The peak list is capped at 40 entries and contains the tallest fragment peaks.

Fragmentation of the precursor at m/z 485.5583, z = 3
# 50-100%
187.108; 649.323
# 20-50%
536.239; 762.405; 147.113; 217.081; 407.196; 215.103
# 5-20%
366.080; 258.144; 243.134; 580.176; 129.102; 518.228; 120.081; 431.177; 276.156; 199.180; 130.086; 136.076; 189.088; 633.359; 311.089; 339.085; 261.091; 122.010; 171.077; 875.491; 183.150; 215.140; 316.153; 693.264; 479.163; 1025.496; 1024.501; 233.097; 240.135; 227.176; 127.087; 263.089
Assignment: DVTDC(mmts)LLIEMEK (prob. 99%)
Modifications: methylthio (MMTS) blocking on C5
Elemental formula: C60H103N13O22S3
Monoisotopic mass: 1453.6503 Da
Precursor mass error: +1.9 ppm
Matched intensity: 85%
Precursor neutral mass: 1453.653 Da
Order not shown by the fragments: D1-V2
Annotation: a2 (187.108); y5 (649.323); y4 (536.239); y6 (762.405); y1 (147.113); internal-TD (217.081); y3 (407.196); b2 (215.103); internal-TDC(mmts) (366.080); y2-H2O (258.144); internal-IE (243.134); b5 (580.176); y1-H2O (129.102); y4-H2O (518.228); b4 (431.177); y2 (276.156); internal-LL-CO (199.180); y1-NH3 (130.086); internal-TD-CO (189.088); internal-EM (261.091); y7 (875.491); internal-IE-CO (215.140); b3 (316.153); b6 (693.264); internal-TDC(mmts)L (479.163); internal-EM-CO (233.097); internal-LL (227.176); internal-C(mmts)L (263.089)

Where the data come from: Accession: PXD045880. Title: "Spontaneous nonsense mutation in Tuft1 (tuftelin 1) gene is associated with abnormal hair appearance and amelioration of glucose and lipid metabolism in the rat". Source organism: Rattus norvegicus. The sample: strain: BXH6 recombinant inbred; material: liver; genotype: Tuft1 nonsense mutant. The digestion used trypsin. Fragmentation was carried out by HCD, with Orbitrap Exploris 480 as the instrument.